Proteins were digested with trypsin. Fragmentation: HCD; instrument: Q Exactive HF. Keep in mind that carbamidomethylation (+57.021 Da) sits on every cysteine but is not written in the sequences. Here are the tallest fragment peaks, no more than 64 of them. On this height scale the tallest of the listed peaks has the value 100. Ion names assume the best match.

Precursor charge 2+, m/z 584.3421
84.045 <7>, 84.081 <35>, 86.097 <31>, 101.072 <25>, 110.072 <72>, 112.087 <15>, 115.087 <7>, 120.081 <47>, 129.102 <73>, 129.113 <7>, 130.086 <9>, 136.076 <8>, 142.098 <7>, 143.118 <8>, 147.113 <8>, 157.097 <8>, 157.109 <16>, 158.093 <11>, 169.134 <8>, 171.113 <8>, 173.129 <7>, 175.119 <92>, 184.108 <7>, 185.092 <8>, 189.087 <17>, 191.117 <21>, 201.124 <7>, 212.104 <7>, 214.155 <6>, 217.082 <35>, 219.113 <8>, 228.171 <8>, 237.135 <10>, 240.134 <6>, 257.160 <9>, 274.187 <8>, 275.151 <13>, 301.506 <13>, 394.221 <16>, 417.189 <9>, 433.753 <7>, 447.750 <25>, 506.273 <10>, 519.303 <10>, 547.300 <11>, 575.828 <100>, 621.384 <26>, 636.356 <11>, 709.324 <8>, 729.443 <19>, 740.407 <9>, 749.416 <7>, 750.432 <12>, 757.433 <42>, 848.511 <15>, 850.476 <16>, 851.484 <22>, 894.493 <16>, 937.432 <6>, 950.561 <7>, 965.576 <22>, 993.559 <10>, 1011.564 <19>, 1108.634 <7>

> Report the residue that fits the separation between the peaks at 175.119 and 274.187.
The two peaks differ by 99.068; this matches valine (V), residue mass 99.068.

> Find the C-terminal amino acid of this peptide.
R = arginine.

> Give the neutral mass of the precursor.
Result 1166.670 Da; calc: (m/z − 1.00728) × 2.

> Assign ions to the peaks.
[(175.119, "y1 +R"), (274.187, "y2 +V"), (621.384, "y5 +PIH"), (848.511, "y7 +NI"), (1011.564, "y8 +Y"), (547.300, "b4"), (757.433, "b6 +PI"), (894.493, "b7 +H"), (447.750, "b7^2+"), (993.559, "b8 +V"), (157.109, "y1-18"), (158.093, "y1-17"), (257.160, "y2-17"), (394.221, "y3-17"), (417.189, "b3-17"), (740.407, "b6-17"), (129.113, "a1"), (519.303, "a4"), (729.443, "a6"), (575.828, "p-17^2+"), (237.135, "internal HV"), (86.097, "Imm-L/I"), (110.072, "Imm-H"), (112.087, "Imm-R-17"), (136.076, "Imm-Y")]

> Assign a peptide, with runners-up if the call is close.
RYNIPIHVR 0.99

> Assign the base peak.
Peak m/z 575.828 -> p-17^2+: the whole peptide after loss of ammonia.

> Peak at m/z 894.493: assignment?
At m/z 894.493 the ion is b7, which denotes the first 7 residues (RYNIPIH), charge 1+.